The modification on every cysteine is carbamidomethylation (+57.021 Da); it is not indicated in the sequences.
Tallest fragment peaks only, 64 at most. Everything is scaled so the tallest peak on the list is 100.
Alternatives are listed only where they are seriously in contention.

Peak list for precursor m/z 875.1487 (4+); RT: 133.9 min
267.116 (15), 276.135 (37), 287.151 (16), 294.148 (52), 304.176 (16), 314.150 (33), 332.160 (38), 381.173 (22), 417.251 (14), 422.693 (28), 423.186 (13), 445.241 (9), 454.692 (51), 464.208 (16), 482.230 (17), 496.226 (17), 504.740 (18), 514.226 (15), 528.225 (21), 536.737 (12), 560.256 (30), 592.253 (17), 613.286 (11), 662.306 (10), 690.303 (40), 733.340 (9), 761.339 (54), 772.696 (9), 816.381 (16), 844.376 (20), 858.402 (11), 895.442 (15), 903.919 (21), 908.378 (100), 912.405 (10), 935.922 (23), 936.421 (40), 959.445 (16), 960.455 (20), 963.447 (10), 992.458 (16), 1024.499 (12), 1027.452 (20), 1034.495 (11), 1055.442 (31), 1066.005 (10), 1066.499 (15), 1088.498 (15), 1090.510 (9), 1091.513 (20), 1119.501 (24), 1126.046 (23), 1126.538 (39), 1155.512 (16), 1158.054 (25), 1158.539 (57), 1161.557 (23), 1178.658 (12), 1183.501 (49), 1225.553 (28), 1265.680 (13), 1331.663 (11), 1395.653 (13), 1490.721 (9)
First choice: FRCPEAM[Oxidation]FQPSFLGMESAGIHETSYNSIM[Oxidation]K [firm, 99%]
Molecular formula: C152H229N39O48S4 | Monoisotopic mass: 3496.5560 Da | Mass error: +2.8 ppm | Share of listed intensity explained: 74% | Source protein: Actin-1 (act-1, P0DM41) | Position in protein: 256-285 | Order not fixed by the main ion series: F1-R2, P4-E5, P10-S11, G14-A18, G19-I20, S24-I28, M29-K30
Annotated peaks:
267.116 15 unknown
276.135 37 int. FQ
287.151 16 b2-17
294.148 52 y2
304.176 16 b2
314.150 33 int. PSF-18
332.160 38 int. PSF
381.173 22 b6^2
417.251 14 unknown
422.693 28 unknown
423.186 13 unknown
445.241 9 int. PSFL
454.692 51 b7^2
464.208 16 b3
482.230 17 unknown
496.226 17 unknown
504.740 18 unknown
514.226 15 unknown
528.225 21 b8^2
536.737 12 unknown
560.256 30 unknown
592.253 17 b9^2
613.286 11 y10^2
662.306 10 a5
690.303 40 b5
733.340 9 a6
761.339 54 b6
772.696 9 unknown
816.381 16 unknown
844.376 20 b7-64
858.402 11 y7
895.442 15 unknown
903.919 21 y17-64^2
908.378 100 b7
912.405 10 unknown
935.922 23 y17^2
936.421 40 y17^2 iso1
959.445 16 y8
960.455 20 y18-64^2
963.447 10 unknown
992.458 16 y18^2
1024.499 12 y9-64
1027.452 20 a8
1034.495 11 unknown
1055.442 31 b8
1066.005 10 y19^2
1066.499 15 y19^2 iso1
1088.498 15 y9
1090.510 9 unknown
1091.513 20 unknown
1119.501 24 b9-64
1126.046 23 y21-64^2
1126.538 39 y21-64^2 iso1
1155.512 16 a9
1158.054 25 y21^2
1158.539 57 unknown
1161.557 23 y10-64
1178.658 12 unknown
1183.501 49 b9
1225.553 28 y10
1265.680 13 unknown
1331.663 11 y12-64
1395.653 13 y12
1490.721 9 unknown

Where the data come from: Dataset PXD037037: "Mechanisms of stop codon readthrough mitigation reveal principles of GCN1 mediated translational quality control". The study's record names Caenorhabditis elegans and Homo sapiens. Digestion was done with trypsin. How were the spectra acquired? On Q Exactive HF, using HCD.